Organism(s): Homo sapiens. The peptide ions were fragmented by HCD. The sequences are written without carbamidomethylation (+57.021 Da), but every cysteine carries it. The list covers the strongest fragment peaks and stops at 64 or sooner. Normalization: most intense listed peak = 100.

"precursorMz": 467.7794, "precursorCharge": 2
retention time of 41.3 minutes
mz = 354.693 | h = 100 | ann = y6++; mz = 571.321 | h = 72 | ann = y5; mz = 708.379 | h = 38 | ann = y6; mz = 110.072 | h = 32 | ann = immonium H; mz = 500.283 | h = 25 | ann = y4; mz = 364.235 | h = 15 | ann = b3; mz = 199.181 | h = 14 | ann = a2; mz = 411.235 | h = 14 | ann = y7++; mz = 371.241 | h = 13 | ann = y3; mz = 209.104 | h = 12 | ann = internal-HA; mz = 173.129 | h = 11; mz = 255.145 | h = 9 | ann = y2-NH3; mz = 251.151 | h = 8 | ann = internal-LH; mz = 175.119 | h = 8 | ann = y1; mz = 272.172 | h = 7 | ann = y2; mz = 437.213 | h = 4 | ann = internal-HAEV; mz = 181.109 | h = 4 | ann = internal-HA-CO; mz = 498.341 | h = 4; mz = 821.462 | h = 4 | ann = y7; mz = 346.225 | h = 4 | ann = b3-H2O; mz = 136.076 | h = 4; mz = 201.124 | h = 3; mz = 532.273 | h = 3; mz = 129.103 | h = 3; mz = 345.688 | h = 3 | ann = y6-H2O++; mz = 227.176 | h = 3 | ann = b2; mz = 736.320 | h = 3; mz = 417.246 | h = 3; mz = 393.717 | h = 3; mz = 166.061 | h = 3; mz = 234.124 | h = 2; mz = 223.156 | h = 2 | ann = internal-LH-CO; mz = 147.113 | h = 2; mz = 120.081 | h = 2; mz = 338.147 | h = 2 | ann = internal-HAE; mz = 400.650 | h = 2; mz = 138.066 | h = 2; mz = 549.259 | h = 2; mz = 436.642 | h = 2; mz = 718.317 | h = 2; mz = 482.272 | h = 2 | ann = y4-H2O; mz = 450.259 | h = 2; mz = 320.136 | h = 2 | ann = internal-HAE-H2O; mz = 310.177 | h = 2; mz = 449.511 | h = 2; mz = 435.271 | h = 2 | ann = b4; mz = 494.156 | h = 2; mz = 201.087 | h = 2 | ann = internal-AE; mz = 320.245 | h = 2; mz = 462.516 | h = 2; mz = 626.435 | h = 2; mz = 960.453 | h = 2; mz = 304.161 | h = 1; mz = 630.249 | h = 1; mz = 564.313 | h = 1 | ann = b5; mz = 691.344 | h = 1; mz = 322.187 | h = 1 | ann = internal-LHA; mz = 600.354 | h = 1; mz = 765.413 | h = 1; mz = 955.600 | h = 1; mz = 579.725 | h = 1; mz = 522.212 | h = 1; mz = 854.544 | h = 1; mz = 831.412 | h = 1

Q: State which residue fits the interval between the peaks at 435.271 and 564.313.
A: The gap amounts to 129.042; the matching residue is glutamate (E) at residue mass 129.043.

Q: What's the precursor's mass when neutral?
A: From (m/z − 1.00728) × 2 we get 933.544 Da.

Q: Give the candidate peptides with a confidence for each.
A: ILHAEVPR
How sure: firm